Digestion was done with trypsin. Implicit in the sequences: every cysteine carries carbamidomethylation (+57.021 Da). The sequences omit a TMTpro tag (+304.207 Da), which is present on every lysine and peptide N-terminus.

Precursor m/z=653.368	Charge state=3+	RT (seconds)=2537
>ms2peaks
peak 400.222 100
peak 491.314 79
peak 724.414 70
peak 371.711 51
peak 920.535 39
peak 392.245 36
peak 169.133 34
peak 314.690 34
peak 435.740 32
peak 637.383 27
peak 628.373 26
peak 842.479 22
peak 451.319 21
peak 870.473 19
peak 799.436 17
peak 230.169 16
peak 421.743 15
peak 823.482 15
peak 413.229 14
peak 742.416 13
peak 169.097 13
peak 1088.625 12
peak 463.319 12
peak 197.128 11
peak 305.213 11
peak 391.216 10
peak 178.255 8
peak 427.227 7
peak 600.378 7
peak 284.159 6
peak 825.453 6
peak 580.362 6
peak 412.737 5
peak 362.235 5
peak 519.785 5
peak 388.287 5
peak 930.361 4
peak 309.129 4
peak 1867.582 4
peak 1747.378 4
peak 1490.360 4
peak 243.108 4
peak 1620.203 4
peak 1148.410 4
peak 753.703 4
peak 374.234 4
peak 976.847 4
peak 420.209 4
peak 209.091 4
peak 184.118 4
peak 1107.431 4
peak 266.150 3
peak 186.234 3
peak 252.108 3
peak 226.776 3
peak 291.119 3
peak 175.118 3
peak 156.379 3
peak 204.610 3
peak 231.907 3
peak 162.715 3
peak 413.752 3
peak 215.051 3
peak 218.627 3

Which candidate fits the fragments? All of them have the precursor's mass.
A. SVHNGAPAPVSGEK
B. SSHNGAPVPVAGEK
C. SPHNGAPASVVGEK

Option A: SVHNGAPAPVSGEK. Matched fragment ions of the b and y series: 18 for A, 4 for B and 4 for C.

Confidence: 99%
Interpreted peaks: [(169.097, "internal-AP"), (169.133, "internal-PV-CO"), (197.128, "internal-PV"), (243.108, "internal-NGA"), (252.108, "internal-HN"), (266.150, "internal-PAP"), (284.159, "internal-PVS"), (305.213, "cleaved tag"), (309.129, "internal-HNG"), (314.690, "b3++"), (371.711, "b4++"), (391.216, "b5-H2O++"), (392.245, "b1+"), (400.222, "b5++"), (427.227, "b6-NH3++"), (435.740, "b6++"), (451.319, "y1+"), (463.319, "a2+"), (491.314, "b2+"), (519.785, "b8++"), (580.362, "y2+"), (600.378, "a3+"), (628.373, "b3+"), (637.383, "y3+"), (724.414, "y4+"), (742.416, "b4+"), (799.436, "b5+"), (823.482, "y5+"), (842.479, "a6+"), (870.473, "b6+"), (920.535, "y6+"), (1088.625, "y8+")]